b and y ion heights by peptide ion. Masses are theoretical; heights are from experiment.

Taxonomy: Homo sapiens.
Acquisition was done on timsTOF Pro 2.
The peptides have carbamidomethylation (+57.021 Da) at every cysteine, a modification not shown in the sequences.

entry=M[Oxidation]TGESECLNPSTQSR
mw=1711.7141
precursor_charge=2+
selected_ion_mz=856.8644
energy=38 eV
mz	I	Annotation
522.186	91.7	b5
651.229	55.0	b6
675.342	100.0	y6
789.385	39.5	y7
811.260	22.2	b7
924.344	58.9	b8
1062.500	73.3	y9
1278.574	18.9	y11

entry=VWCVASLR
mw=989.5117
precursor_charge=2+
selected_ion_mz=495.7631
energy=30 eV
mz	I	Annotation
286.155	15.0	b2
375.235	9.8	y3
446.186	11.0	b3
446.272	18.3	y4
545.341	39.3	y5
705.371	100.0	y6
891.451	6.0	y7

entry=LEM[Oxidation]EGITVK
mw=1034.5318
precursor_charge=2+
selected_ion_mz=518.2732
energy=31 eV
mz	I	Annotation
243.134	60.3	b2
347.229	71.9	y3
390.169	100.0	b3
460.313	78.4	y4
517.334	67.2	y5
576.233	62.5	b5
646.377	55.0	y6
689.317	88.9	b6
790.365	67.2	b7
793.412	69.0	y7
889.434	54.4	b8
922.455	57.3	y8

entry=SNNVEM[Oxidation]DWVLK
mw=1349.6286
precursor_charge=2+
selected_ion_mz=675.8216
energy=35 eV
mz	I	Annotation
260.197	62.1	y2
316.125	64.6	b3
359.265	50.8	y3
415.194	100.0	b4
544.236	27.0	b5
545.345	35.7	y4
660.372	48.2	y5
807.407	18.0	y6
936.450	57.2	y7
1035.518	23.5	y8
1149.561	56.0	y9

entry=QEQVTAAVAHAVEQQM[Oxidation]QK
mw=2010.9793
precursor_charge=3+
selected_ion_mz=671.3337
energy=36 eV
mz	I	Annotation
258.108	31.9	b2
275.171	19.2	y2
386.167	27.3	b3
422.207	39.4	y3
485.235	30.1	b4
489.240	35.2	y8^2+
518.265	19.0	b10^2+
550.265	24.3	y4
557.769	45.8	y9^2+
586.283	37.0	b5
593.288	19.4	y10^2+
603.317	39.0	b12^2+
642.822	39.7	y11^2+
657.320	20.7	b6
667.839	10.9	b13^2+
678.324	25.1	y5
678.340	83.3	y12^2+
713.859	100.0	y13^2+
728.357	20.4	b7
764.383	95.1	y14^2+
795.897	5.4	b15^2+
807.367	42.3	y6
813.917	10.5	y15^2+
827.426	19.9	b8
869.415	16.0	b16^2+
877.946	28.2	y16^2+
898.463	16.5	b9
906.435	45.0	y7
933.444	22.1	b17^2+
942.468	22.1	y17^2+
977.472	64.2	y8
1106.559	12.4	b11
1114.531	7.3	y9
1185.568	16.8	y10
1284.636	16.0	y11
1426.711	21.1	y13

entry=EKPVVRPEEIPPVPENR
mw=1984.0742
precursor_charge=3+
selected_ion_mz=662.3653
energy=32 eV
mz	I	Annotation
289.162	10.0	y2
404.719	58.1	y7^2+
461.261	19.6	y8^2+
515.257	17.3	y4
532.790	21.8	b9^2+
589.332	19.8	b10^2+
614.326	23.9	y5
637.859	18.2	b11^2+
709.436	20.4	b6
711.378	19.3	y6
716.881	33.0	y12^2+
735.919	4.3	b13^2+
766.415	19.6	y13^2+
808.431	42.1	y7
815.949	24.5	y14^2+
864.476	100.0	y15^2+
921.515	21.0	y8
1064.573	15.2	b9
1177.658	14.8	b10
1276.653	11.3	y11

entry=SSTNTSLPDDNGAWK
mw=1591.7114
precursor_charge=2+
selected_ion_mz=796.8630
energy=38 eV
mz	I	Annotation
390.162	45.2	b4
461.251	35.0	y4
491.210	24.1	b5
575.294	45.2	y5
578.242	30.6	b6
690.321	24.1	y6
691.326	29.9	b7
788.378	79.2	b8
805.348	35.0	y7
902.400	90.8	y8
903.405	100.0	b9
1015.484	37.4	y9
1102.516	28.2	y10
1203.564	24.8	y11
1317.607	8.2	y12